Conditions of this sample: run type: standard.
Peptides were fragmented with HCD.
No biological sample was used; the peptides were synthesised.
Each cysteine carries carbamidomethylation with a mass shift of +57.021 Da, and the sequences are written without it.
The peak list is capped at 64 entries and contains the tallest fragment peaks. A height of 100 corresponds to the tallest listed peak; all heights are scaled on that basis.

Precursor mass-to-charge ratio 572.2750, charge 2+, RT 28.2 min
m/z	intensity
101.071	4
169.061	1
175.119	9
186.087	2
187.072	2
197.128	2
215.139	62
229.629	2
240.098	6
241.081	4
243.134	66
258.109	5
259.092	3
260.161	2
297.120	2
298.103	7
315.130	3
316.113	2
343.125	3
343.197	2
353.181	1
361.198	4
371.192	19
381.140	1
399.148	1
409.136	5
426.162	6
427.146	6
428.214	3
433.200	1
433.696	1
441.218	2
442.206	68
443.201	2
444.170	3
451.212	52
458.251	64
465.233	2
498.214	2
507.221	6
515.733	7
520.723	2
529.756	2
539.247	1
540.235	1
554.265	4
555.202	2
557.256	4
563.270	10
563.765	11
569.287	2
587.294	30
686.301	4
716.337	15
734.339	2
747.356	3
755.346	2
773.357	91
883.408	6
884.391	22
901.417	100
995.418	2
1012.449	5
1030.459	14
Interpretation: LEQGEEPWR (prob. 99%)
Modifications: none; Chemical formula: C50H74N14O17; Bond coverage: 8 of 8; Observed mass: 1142.535 Da; Order not fixed by the main ion series: none
Peak assignments: 101.071 Q immonium, 169.061 internal-GE-H2O, 175.119 y(1), 186.087 internal-QG, 187.072 internal-GE, 215.139 a(2), 240.098 internal-EQ-H2O, 241.081 internal-EE-H2O, 243.134 b(2), 258.109 internal-EQ, 259.092 internal-EE, 297.120 internal-EQG-H2O, 298.103 internal-GEE-H2O, 315.130 internal-EQG, 316.113 internal-GEE, 343.197 a(3), 353.181 b(3)-H2O, 361.198 y(2), 371.192 b(3), 428.214 b(4), 442.206 y(7)-H2O(2+), 444.170 internal-EQGE, 451.212 y(7)(2+), 458.251 y(3), 507.221 y(8)-NH3(2+), 515.733 y(8)(2+), 539.247 b(5)-H2O, 540.235 b(5)-NH3, 557.256 b(5), 563.270 precursor-H2O(2+), 563.765 precursor-NH3(2+), 569.287 y(4)-H2O, 587.294 y(4), 686.301 b(6), 716.337 y(5), 755.346 y(6)-H2O, 773.357 y(6), 883.408 y(7)-H2O, 884.391 y(7)-NH3, 901.417 y(7), 1012.449 y(8)-H2O, 1030.459 y(8)